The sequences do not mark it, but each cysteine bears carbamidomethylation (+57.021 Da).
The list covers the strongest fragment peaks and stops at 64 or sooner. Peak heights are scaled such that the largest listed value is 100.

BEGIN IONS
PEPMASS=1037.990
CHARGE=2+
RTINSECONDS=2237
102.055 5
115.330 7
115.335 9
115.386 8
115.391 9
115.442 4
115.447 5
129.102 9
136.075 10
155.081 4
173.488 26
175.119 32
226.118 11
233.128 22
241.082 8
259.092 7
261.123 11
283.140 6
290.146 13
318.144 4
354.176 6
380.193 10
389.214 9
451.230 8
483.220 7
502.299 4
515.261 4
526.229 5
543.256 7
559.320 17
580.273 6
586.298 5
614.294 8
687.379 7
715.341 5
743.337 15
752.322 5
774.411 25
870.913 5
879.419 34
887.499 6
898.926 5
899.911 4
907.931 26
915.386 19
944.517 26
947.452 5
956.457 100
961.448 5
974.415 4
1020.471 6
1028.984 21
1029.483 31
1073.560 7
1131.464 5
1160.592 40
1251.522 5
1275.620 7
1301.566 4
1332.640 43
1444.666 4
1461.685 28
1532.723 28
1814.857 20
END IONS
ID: YPGPQAEGDSEGLSQGLVDR 0.99
Modified residues: none | Chemical formula: C87H135N25O34 | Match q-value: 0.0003 | Organism: Homo sapiens | Precursor neutral mass: 2073.965 Da | Order taken from the database: P4-Q5
Identified fragments: 956.457 y(19)++, 1332.640 y(13)+, 1160.592 y(11)+, 879.419 y(17)++, 175.119 y(1)+, 1029.483 precursor-NH3++, 1532.723 y(15)+, 1461.685 y(14)+, 944.517 y(9)+, 907.931 y(18)++, 774.411 y(7)+, 233.128 a(2)+, 1028.984 precursor-H2O++, 1814.857 y(18)+, 915.386 b(9)+, 559.320 y(5)+, 743.337 b(7)+, 290.146 y(2)+, 226.118 int(PQ), 261.123 b(2)+, 136.075 Imm-Y, 380.193 int(PGPQ), 389.214 y(3)+, 614.294 b(6)+, 451.230 int(PGPQA), 687.379 y(6)+, 1275.620 y(12)+, 1073.560 y(10)+, 483.220 int(PQAEG), 543.256 b(5)+, 887.499 y(8)+, 354.176 int(GPQA), 283.140 int(GPQ), 580.273 int(PGPQAE), 102.055 Imm-E, 947.452 y(19)-H2O++, 1131.464 b(11)+, 715.341 a(7)+, 898.926 y(18)-H2O++, 870.913 y(17)-NH3++, 586.298 a(6)+, 526.229 b(5)-NH3+, 1301.566 b(13)+, 318.144 b(3)+, 155.081 int(PG), 1444.666 y(14)-NH3+, 515.261 a(5)+, 502.299 y(4)+

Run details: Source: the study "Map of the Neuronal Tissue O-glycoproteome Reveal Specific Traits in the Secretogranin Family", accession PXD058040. The biological source of the sample is Homo sapiens. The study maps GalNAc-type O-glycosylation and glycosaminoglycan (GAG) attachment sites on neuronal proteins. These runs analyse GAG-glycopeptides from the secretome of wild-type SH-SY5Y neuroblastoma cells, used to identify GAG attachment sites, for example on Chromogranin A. Digestion of the proteins employed trypsin. The instrument in this experiment was Orbitrap Fusion; ions were fragmented by HCD.